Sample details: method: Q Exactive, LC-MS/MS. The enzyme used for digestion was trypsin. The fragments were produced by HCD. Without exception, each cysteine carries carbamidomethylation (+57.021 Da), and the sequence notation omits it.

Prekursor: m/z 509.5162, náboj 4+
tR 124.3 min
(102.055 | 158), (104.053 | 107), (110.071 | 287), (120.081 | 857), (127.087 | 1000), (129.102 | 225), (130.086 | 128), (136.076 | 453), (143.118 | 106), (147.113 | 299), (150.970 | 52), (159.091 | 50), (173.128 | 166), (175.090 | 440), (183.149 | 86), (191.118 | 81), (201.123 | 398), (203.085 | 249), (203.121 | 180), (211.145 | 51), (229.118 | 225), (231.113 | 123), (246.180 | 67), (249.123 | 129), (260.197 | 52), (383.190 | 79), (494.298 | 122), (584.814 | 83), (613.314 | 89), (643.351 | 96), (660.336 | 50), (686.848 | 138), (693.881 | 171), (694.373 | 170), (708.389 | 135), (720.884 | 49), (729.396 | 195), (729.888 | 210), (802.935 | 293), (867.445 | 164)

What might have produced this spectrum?
AMVEFATLDRQLNHYVK - confident, 99%

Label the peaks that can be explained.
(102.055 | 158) [imm. E], (104.053 | 107) [imm. M], (110.071 | 287) [imm. H], (120.081 | 857) [imm. F], (127.087 | 1000) [?], (129.102 | 225) [y1-18], (130.086 | 128) [y1-17], (136.076 | 453) [imm. Y], (143.118 | 106) [?], (147.113 | 299) [y1], (150.970 | 52) [?], (159.091 | 50) [?], (173.128 | 166) [?], (175.090 | 440) [a2], (183.149 | 86) [?], (191.118 | 81) [?], (201.123 | 398) [int. VE-28], (203.085 | 249) [b2], (203.121 | 180) [?], (211.145 | 51) [?], (229.118 | 225) [int. VE], (231.113 | 123) [?], (246.180 | 67) [y2], (249.123 | 129) [?], (260.197 | 52) [?], (383.190 | 79) [?], (494.298 | 122) [?], (584.814 | 83) [?], (613.314 | 89) [?], (643.351 | 96) [y10(2+)], (660.336 | 50) [y5], (686.848 | 138) [?], (693.881 | 171) [y11(2+)], (694.373 | 170) [?], (708.389 | 135) [?], (720.884 | 49) [y12-17(2+)], (729.396 | 195) [y12(2+)], (729.888 | 210) [?], (802.935 | 293) [y13(2+)], (867.445 | 164) [y14(2+)]